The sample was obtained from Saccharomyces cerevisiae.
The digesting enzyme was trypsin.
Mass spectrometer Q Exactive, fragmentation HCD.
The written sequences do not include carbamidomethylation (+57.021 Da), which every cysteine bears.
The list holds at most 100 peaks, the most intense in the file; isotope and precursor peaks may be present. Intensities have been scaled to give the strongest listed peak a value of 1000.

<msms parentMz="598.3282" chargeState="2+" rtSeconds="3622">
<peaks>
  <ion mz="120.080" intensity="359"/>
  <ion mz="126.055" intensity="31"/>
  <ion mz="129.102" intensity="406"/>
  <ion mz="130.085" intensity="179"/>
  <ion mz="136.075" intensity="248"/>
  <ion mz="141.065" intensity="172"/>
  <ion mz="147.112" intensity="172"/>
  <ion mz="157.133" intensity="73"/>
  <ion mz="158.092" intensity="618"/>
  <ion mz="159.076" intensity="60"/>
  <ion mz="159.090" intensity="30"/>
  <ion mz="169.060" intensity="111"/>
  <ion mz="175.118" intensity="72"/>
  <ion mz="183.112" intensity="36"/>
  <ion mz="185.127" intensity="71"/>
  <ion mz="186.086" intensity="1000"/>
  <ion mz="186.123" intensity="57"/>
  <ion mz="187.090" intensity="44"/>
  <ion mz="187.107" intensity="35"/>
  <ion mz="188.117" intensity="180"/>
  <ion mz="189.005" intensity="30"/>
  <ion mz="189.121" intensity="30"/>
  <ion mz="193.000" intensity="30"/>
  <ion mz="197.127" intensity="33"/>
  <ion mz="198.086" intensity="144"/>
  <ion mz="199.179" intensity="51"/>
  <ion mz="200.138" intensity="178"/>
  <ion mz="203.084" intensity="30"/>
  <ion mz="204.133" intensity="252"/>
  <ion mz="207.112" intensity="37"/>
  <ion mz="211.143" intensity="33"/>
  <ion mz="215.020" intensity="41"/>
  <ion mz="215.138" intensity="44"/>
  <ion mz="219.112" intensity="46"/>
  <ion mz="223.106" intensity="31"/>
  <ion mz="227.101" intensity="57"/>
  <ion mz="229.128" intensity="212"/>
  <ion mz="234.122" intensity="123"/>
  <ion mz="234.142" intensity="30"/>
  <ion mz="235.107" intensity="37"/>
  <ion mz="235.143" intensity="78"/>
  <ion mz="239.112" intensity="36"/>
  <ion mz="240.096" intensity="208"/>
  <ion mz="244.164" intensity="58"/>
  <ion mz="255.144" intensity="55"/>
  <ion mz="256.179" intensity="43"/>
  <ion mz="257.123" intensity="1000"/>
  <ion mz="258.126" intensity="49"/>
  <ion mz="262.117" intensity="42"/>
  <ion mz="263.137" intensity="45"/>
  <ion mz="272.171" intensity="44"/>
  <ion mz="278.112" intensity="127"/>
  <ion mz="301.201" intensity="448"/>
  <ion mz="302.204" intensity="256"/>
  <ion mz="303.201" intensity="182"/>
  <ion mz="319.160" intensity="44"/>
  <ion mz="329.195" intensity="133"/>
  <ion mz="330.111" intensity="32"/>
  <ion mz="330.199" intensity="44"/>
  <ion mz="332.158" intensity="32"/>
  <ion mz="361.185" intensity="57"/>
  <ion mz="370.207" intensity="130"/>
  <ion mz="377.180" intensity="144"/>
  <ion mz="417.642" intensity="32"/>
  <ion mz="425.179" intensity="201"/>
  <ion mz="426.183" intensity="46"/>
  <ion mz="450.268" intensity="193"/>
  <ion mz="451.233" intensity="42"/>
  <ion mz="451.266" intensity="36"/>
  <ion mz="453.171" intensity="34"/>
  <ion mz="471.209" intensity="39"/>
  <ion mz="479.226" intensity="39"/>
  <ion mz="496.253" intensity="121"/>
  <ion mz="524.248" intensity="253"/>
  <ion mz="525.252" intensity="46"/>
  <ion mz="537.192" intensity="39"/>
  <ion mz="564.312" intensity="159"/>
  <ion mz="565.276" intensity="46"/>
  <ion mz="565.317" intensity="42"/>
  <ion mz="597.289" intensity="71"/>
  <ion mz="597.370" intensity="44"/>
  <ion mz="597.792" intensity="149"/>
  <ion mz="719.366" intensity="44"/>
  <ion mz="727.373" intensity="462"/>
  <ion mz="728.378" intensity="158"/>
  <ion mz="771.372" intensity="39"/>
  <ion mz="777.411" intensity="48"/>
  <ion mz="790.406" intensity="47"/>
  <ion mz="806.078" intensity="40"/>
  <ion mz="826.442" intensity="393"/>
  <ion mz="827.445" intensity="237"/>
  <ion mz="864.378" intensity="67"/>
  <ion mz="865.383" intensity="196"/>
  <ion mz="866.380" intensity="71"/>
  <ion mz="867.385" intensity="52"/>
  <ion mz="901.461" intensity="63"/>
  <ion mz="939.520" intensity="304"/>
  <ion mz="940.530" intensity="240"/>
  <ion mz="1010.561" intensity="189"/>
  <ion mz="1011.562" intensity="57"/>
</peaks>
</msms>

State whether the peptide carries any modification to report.
No, nothing to report.

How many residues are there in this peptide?
11 residues long.

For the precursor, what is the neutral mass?
In daltons, 1194.642, from (m/z − 1.00728) × 2.

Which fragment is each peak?
y1 at 147.11 | y2 at 204.13 | y3 at 303.20 | y4 at 450.27 | y5 at 564.31 | y6 at 727.37 | y7 at 826.44 | y8 at 939.52 | y9 at 1010.56 | b2 at 186.09 | b3 at 257.12 | b4 at 370.21 | y1-H2O at 129.10 | y1-NH3 at 130.09 | y2-H2O at 186.12 | y2-NH3 at 187.11 | b2-NH3 at 169.06 | b3-H2O at 239.11 | b3-NH3 at 240.10 | b5-H2O at 451.27 | a2 at 158.09 | a3 at 229.13 | int. AI-CO at 157.13 | int. AI at 185.13 | int. NF-CO at 234.12 | int. VY-CO at 235.14 | int. NF at 262.12 | int. VY at 263.14 | int. YN at 278.11 | int. NFV at 361.19 | int. VYN at 377.18 | int. YNF at 425.18 | int. VYNF at 524.25 | F immonium at 120.08 | Y immonium at 136.08 | b2 iso1 at 187.09 | b3 iso1 at 258.13 | int. YNF iso1 at 426.18 | int. VYNF iso1 at 525.25 | y5 iso1 at 565.32 | y6 iso1 at 728.38 | y7 iso1 at 827.45 | y8 iso1 at 940.53 | y9 iso1 at 1011.56

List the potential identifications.
NAAIVYNFVGK, confident, 99%